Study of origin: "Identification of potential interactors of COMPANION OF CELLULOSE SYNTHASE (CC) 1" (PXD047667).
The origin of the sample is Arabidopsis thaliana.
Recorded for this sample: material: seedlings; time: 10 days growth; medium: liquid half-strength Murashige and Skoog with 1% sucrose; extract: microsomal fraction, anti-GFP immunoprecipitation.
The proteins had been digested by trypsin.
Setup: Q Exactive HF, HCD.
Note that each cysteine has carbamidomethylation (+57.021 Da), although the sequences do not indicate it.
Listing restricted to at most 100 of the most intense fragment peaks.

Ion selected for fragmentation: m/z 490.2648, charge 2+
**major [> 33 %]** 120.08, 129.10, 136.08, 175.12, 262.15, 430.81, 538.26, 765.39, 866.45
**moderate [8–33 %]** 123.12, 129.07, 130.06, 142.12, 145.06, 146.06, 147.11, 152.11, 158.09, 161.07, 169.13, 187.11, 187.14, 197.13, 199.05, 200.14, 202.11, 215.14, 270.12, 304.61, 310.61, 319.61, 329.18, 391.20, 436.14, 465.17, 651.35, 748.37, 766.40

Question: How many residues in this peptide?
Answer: It has 8 residues.

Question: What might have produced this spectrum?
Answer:
* LTNLFESR - confident, 99%

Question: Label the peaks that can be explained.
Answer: y1 175.12; y2 262.15; y3 391.20; y4 538.26; y5 651.35; y6 765.39; y7 866.45; b2 215.14; b3 329.18; y1-NH3 158.09; y6-NH3 748.37; b2-H2O 197.13; a2 187.14; imm F 120.08

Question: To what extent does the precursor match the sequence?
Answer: By calculation the m/z is 490.2640, which means an error of +1.6 ppm.

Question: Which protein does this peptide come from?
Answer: ATP synthase subunit alpha, mitochondrial (ATPA, P92549), residues 10 to 17; the same sequence is also encoded elsewhere (other genes: 5).

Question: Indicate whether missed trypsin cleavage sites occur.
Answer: No missed cleavages.

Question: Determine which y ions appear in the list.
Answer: y1, y2, y3, y4, y5, y6 and y7.